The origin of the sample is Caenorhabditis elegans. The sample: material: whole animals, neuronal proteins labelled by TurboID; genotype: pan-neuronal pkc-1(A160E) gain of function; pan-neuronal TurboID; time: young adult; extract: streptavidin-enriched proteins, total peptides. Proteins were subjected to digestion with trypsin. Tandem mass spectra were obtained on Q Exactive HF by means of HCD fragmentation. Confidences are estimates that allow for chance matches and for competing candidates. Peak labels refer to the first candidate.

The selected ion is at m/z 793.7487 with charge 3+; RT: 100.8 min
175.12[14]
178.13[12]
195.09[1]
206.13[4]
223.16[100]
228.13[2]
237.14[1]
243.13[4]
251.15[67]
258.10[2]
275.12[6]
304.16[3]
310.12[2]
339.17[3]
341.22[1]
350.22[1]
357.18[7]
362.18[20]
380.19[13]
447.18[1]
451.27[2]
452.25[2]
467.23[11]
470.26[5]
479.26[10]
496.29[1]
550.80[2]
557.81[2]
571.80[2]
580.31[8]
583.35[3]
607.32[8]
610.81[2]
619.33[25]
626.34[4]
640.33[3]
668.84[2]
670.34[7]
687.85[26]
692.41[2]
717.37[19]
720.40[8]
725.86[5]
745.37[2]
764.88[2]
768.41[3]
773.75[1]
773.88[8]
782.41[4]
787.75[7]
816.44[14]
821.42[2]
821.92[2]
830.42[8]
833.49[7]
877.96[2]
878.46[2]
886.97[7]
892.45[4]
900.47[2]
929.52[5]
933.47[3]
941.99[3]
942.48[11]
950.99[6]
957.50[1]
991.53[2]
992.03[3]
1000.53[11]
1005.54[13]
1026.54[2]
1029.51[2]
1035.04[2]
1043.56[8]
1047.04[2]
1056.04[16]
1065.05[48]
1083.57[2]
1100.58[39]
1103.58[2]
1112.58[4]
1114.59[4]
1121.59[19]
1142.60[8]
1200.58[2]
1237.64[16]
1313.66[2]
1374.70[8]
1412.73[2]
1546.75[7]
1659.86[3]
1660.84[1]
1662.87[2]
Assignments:
- a_2, 223.16
- b_2, 251.15
- y_18^2, 1065.05
- y_9, 1100.58
- y_11^2, 687.85
- y_10^2, 619.33
- b_3-H2O, 362.18
- y_19^2, 1121.59
- y_5, 717.37
- y_18-H2O^2, 1056.04
- y_10, 1237.64
- y_6, 816.44
- y_1, 175.12
- b_3, 380.19
- b_9, 1005.54
- y_16-NH3^2, 942.48
- y_17^2, 1000.53
- y_3, 467.23
- b_4, 479.26
- y_4, 580.31
- b_6, 720.40
- b_5, 607.32
- y_11, 1374.70
- y_13^2, 773.88
- b_10, 1142.60
- y_14^2, 830.42
- y_8, 1043.56
- parent-H2O^3, 787.75
- y_13, 1546.75
- y_15^2, 886.97
- internal-EVQ, 357.18
- b_7, 833.49
- y_16^2, 950.99
- internal-HH, 275.12
- internal-IEVQ, 470.26
- y_7, 929.52
- b_13^2, 725.86
- b_14^2, 782.41
- y_19-H2O^2, 1112.58
- internal-IE, 243.13
- internal-EVQ-H2O, 339.17
- b_11^2, 640.33
- y_2, 304.16
- y_17-H2O^2 isotope, 992.03
- y_16-H2O^2, 941.99
- y_15-H2O^2 isotope, 878.46
- y_12^2, 745.37
- y_14-NH3^2, 821.92
- internal-VQ, 228.13
- a_4, 451.27
- y_8-NH3, 1026.54
- a_6, 692.41
- y_13-H2O^2, 764.88
- y_9^2, 550.80
- b_16^2, 900.47
- b_12^2, 668.84
- internal-GDH, 310.12
- y_14-H2O^2, 821.42
- y_17-H2O^2, 991.53
- b_10^2, 571.80
- y_15-H2O^2, 877.96
- b_15, 1662.87
- y_10-NH3^2, 610.81
- y_9-NH3, 1083.57
- internal-HG, 195.09
- internal-VH, 237.14
- internal-IVH, 350.22
- internal-GDHH, 447.18
- internal-VQL, 341.22
Putative peptide: HIEVQLLGDHHGNIVHLYER (0.99)
Molecular formula: C106H163N33O30
Theoretical neutral mass: 2378.2244 Da
Share of listed intensity explained: 91%
Measured neutral mass: 2378.224 Da
Order taken from the database: none